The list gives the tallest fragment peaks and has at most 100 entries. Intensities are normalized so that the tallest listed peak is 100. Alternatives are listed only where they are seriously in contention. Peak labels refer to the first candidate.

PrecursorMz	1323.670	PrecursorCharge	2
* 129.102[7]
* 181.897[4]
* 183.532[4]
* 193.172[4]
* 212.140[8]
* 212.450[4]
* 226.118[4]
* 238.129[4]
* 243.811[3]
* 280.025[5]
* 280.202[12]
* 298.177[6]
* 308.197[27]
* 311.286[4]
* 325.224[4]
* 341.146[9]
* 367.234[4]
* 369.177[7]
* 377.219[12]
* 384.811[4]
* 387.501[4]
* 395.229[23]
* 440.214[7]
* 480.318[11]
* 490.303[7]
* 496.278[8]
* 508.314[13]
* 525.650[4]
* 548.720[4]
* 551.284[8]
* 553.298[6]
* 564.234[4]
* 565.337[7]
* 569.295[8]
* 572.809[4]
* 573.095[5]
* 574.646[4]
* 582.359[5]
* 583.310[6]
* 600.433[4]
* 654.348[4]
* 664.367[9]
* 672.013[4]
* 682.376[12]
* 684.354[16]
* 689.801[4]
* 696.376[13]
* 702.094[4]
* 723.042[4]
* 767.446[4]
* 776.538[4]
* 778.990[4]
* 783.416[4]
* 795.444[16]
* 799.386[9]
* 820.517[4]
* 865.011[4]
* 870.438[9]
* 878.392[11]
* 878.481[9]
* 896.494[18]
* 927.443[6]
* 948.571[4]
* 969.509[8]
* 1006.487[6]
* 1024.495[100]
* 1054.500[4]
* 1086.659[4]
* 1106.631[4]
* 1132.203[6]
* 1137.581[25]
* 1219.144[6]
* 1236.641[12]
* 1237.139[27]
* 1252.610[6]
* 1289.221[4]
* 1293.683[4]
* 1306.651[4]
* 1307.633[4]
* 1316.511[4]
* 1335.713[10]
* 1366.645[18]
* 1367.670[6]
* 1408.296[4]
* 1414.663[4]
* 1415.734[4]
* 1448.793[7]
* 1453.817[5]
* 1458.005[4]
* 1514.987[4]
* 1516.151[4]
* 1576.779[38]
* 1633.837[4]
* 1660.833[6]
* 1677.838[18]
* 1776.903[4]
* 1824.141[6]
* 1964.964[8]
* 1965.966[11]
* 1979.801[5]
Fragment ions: {"1024.495": "y10", "1576.779": "y15", "1237.139": "y24^2+ 13C", "308.197": "internal-PPL", "1137.581": "y11", "395.229": "internal-SPPL", "1677.838": "y16", "1366.645": "y13", "684.354": "y6", "508.314": "internal-PPLSL", "1236.641": "y24^2+", "682.376": "b7", "1965.966": "y19 13C", "664.367": "b7-H2O", "870.438": "b9", "799.386": "y7", "341.146": "internal-PGAD", "969.509": "b10", "569.295": "b6", "496.278": "y4", "1964.964": "y19", "551.284": "b6-H2O", "369.177": "b4", "440.214": "internal-PIND", "129.102": "y1-H2O", "565.337": "internal-PPLSLG", "1252.610": "y12", "553.298": "internal-PINDL", "1006.487": "y10-H2O", "927.443": "y9", "583.310": "y5", "298.177": "internal-PLS", "226.118": "internal-PGA"}
Interpretation: SSPPLSLGMVTPINDLPGADTSSYVK, 99%
From protein: Gamma-adducin (ADD3, Q9UEY8) | Protein positions: 107-132 | Residues whose order the peaks leave open: L5-S6, G8-M9, P12-I13, G18-A19, S23-K26

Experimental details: The biological material was derived from Homo sapiens. Conditions of this sample: clinical group: histologically normal; time: adult; material: CD4+ T cells; extract: basic reversed-phase peptide fractionation; method: basic reversed-phase fractionation, LTQ Orbitrap Elite; fraction: 13. Which fragmentation method? HCD.